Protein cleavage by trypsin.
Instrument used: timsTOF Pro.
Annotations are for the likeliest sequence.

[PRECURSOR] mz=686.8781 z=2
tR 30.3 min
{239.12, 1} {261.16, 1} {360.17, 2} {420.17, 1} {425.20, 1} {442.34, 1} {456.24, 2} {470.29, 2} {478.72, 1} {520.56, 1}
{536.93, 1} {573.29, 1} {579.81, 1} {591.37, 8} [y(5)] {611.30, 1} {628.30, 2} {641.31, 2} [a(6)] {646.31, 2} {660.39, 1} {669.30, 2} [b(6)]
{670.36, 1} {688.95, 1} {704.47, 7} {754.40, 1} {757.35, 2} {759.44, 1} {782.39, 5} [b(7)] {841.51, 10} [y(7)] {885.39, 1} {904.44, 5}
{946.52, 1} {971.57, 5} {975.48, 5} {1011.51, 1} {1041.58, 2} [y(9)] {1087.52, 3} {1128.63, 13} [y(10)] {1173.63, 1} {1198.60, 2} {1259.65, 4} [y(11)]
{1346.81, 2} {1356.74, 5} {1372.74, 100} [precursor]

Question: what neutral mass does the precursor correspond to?
1371.742 Da, calculated as (m/z − 1.00728) × 2.

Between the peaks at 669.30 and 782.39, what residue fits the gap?
The two peaks differ by 113.09; this matches leucine or isoleucine (L/I), residue mass 113.08.

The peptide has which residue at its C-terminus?
Arginine, i.e. R.

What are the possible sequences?
  LMSAEHLFVLGR 0.99

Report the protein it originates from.
Glutamine--fructose-6-phosphate aminotransferase [isomerizing] (L917_13593, W2KPJ5), residues 549 to 560 (not unique: other genes encoding it, 2).